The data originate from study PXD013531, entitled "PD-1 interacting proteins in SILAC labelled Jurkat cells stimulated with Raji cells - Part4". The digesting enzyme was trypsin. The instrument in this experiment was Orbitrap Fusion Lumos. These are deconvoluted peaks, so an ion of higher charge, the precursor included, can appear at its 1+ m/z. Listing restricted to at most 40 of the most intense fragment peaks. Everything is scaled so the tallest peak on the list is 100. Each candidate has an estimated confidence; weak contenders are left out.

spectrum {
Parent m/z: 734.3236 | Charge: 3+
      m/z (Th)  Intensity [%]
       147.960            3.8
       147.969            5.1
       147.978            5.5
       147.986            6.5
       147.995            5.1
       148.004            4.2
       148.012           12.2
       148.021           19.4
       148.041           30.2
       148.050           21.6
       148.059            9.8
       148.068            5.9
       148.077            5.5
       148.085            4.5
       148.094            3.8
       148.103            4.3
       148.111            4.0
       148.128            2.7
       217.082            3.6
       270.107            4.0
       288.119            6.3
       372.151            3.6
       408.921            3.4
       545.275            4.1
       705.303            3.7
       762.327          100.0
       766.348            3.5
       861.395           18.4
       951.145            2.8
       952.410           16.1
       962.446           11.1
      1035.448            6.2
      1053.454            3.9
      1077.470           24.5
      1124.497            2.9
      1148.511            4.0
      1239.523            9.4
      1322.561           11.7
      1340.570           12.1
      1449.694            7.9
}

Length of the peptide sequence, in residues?
The peptide has 20 residues.

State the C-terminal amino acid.
R, arginine.

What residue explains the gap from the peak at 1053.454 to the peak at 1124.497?
Observed difference: 71.043. Matching residue: alanine (A). Residue mass: 71.037.

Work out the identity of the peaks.
545.275: y4
705.303: y5
762.327: y6
861.395: y7
962.446: y8
1077.470: y9
1148.511: y10
372.151: b4
766.348: b7
952.410: b9
1053.454: b10
1124.497: b11
1239.523: b12
1340.570: b13
1035.448: b10-H2O
1322.561: b13-H2O
217.082: internal DT
270.107: internal GET-H2O
288.119: internal GET

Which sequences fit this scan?
AGNEK(+8)EEGETADTVGC(cam)C(cam)SLR(+10) [99%]

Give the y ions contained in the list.
y4, y5, y6, y7, y8, y9 and y10.